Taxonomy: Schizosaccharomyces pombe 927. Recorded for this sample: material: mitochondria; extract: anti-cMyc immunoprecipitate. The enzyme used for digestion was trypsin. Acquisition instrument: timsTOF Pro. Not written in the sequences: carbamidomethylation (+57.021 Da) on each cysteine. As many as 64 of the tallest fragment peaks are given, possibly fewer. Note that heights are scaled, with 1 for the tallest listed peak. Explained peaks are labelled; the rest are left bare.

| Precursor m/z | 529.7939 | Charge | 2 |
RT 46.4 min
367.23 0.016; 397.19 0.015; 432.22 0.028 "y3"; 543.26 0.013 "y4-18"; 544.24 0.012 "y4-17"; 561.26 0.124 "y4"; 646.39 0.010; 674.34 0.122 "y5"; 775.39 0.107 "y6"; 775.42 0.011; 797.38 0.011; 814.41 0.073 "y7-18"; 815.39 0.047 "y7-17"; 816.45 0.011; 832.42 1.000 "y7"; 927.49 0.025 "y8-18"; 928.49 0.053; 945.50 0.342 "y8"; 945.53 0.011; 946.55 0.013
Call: ILGTIEQER (99%)
Chemical formula: C45H79N13O16 | Matched intensity: 93% | Bonds covered: 6 of 8 | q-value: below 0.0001 | Protein: Putative endoplasmic reticulum metallopeptidase 1 (erm1, O94702) | Residues: 75-83 | Organism: Schizosaccharomyces pombe | Precursor neutral mass: 1057.573 Da | Stretches of unproven order: Q7-R9